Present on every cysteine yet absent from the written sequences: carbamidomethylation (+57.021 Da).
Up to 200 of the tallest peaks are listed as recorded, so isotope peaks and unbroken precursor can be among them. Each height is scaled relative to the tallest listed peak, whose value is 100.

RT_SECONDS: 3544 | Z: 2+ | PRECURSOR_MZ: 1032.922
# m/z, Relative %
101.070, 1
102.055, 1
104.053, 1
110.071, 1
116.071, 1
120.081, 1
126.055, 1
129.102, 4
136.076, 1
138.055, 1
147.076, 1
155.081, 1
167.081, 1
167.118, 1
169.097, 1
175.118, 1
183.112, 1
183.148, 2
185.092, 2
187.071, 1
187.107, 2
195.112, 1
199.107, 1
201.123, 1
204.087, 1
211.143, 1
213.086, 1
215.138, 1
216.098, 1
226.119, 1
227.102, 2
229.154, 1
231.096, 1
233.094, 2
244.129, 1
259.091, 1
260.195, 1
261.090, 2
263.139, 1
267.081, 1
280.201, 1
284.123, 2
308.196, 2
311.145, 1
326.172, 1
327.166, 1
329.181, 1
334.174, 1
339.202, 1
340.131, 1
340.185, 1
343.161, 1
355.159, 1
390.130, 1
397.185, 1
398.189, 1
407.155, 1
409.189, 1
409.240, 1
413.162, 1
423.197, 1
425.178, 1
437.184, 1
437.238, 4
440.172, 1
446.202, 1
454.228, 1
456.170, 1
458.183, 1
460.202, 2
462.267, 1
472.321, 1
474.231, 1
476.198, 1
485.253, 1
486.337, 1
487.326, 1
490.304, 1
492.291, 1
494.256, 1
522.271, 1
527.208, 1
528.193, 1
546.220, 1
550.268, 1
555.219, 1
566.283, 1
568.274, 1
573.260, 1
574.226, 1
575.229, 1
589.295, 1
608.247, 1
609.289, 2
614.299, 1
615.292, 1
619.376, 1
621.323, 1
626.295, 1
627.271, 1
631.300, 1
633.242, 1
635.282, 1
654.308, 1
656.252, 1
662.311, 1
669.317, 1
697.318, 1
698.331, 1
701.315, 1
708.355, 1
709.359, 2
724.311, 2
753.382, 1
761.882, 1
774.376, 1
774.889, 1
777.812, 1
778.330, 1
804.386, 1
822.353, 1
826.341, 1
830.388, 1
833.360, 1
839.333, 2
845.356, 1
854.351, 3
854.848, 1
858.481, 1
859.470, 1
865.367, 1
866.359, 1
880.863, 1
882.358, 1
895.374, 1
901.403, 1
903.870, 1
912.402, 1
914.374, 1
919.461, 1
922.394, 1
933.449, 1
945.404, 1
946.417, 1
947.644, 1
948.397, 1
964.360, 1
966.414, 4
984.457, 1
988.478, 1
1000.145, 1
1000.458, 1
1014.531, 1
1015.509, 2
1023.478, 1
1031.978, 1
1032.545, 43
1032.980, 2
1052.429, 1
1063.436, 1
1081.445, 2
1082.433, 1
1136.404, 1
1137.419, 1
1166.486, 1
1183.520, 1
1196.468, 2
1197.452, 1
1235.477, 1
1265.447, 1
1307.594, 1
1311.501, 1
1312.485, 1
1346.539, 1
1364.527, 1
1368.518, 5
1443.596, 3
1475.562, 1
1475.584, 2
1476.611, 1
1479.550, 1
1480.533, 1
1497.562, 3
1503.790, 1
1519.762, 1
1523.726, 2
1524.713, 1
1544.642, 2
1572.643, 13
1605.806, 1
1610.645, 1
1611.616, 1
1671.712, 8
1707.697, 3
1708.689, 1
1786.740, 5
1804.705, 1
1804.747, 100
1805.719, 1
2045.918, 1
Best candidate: EMPPLEGDDDTSRMEEVD [0.99]
Modified residues: none
Monoisotopic mass: 2063.8300 Da
Explained intensity: 49%
Bond coverage: 12 of 17
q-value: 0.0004
Neutral mass: 2063.829 Da
Residues the ladder does not order: E1-M2, M14-D18
Interpreted peaks: 778.33 y6 | 865.37 y7 | 966.41 y8 | 1081.45 y9 | 1196.47 y10 | 1311.50 y11 | 656.25 y11²⁺ | 1368.52 y12 | 1497.56 y13 | 1610.65 y14 | 1707.70 y15 | 854.35 y15²⁺ | 1804.75 y16 | 261.09 b2 | 568.27 b5 | 697.32 b6 | 1443.60 b13 | 948.40 y8-H2O | 1063.44 y9-H2O | 1479.55 y13-H2O | 1480.53 y13-NH3 | 1786.74 y16-H2O | 340.13 b3-H2O | 437.18 b4-H2O | 550.27 b5-H2O | 102.06 a1 | 233.09 a2 | 167.12 internal-PP-CO | 183.15 internal-PL-CO | 187.07 internal-EG | 195.11 internal-PP | 211.14 internal-PL | 231.10 internal-EE-CO | 259.09 internal-EE | 308.20 internal-PPL | 340.19 internal-PLE | 390.13 internal-MEE | 437.24 internal-PPLE | 494.26 internal-PPLEG | 609.29 internal-PPLEGD | 104.05 immonium M | 854.85 y15²⁺ 13C | 1708.69 y15 13C

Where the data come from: In terms of species, the sample is from Mus musculus. The experiment did not involve protease digestion of the sample. Mass spectrometer used: Q Exactive.